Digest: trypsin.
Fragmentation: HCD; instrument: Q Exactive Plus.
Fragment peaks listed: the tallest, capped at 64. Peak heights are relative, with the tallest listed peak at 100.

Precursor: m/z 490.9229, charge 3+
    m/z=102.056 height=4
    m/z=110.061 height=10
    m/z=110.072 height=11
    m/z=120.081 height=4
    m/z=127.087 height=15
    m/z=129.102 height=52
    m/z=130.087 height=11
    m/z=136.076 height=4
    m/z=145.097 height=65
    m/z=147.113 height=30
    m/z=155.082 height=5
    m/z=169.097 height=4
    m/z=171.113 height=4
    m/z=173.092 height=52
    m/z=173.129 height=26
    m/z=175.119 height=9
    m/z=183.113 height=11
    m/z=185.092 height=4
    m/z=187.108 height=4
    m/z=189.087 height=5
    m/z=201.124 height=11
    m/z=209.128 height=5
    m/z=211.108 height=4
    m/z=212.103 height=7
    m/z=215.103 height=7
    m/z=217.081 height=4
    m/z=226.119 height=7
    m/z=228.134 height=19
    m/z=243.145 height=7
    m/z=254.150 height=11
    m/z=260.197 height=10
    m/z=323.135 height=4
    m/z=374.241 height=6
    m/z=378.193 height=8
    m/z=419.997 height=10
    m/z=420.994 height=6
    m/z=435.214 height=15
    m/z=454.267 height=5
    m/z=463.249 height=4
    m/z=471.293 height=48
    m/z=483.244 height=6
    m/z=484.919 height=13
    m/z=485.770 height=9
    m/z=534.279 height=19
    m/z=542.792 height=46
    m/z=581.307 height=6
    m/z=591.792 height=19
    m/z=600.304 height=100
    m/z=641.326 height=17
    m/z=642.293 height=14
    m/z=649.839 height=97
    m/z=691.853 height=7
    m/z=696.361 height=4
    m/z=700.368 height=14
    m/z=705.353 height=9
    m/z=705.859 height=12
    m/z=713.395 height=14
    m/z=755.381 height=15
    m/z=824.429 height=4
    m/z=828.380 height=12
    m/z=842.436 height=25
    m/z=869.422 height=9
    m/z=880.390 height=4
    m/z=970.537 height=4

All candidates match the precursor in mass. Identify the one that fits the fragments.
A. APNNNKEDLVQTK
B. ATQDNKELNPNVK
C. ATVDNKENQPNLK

C. Compare the matched b and y ions: 3 for A, 4 for B and 13 for C.

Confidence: 99%
Fragment assignments: 102.06 is imm. E | 129.10 is y(1)-18 | 130.09 is y(1)-17 | 145.10 is a(2) | 147.11 is y(1) | 155.08 is b(2)-18 | 173.09 is b(2) | 173.13 is int. TV-28 | 183.11 is int. TV-18 | 187.11 is int. VD-28 | 201.12 is int. TV | 212.10 is int. PN | 215.10 is int. VD | 226.12 is int. QP | 228.13 is int. NL | 243.15 is int. NK | 254.15 is b(3)-18 | 260.20 is y(2) | 374.24 is y(3) | 454.27 is y(4)-17 | 471.29 is y(4) | 484.92 is p-18^3 | 485.77 is y(8)^2 | 534.28 is y(9)-17^2 | 542.79 is y(9)^2 | 591.79 is y(10)-17^2 | 600.30 is y(10)^2 | 641.33 is y(11)-17^2 | 649.84 is y(11)^2 | 691.85 is y(12)-17^2 | 696.36 is y(6)-17 | 700.37 is y(12)^2 | 713.40 is y(6) | 824.43 is y(7)-18 | 842.44 is y(7) | 970.54 is y(8)